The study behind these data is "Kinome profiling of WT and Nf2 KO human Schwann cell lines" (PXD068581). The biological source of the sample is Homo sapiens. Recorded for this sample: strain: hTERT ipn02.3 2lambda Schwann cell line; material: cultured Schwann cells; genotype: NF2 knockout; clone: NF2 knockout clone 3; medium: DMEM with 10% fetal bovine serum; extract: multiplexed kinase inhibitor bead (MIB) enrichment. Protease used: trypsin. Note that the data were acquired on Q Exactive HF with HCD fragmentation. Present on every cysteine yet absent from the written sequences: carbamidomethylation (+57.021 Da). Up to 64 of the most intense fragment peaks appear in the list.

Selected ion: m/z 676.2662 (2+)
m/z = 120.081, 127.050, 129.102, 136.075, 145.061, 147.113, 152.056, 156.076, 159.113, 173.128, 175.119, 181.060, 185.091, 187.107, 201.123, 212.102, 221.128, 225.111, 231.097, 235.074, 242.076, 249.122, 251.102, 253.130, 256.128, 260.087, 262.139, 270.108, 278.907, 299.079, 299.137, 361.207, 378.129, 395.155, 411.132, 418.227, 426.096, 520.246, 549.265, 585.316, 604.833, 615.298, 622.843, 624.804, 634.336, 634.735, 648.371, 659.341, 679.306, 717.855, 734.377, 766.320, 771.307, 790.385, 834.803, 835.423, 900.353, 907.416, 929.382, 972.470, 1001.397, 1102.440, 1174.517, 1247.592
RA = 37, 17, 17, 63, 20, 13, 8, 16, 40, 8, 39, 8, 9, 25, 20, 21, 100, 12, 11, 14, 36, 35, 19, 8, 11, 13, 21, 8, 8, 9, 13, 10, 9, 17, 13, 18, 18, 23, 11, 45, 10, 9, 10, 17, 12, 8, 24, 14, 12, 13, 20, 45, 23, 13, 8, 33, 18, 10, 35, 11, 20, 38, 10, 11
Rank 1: GSDYYGCMGVDK
Assignment confidence: 99%
PTMs: only the fixed ones
Elemental formula: C56H82N14O21S2
Error: -3.1 ppm
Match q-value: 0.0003
Taxon: Homo sapiens
Cleavage: one end was not made by the enzyme
Order not shown by the fragments: G1-S2, G6-C7
Ions assigned:
b2-H2O: 127.050
y1-H2O: 129.102
Imm-Y: 136.075
b2: 145.061
y1: 147.113
b3-H2O: 242.076
b3: 260.087
y2: 262.139
y3: 361.207
y4: 418.227
y5: 549.265
y7: 766.320
y8: 929.382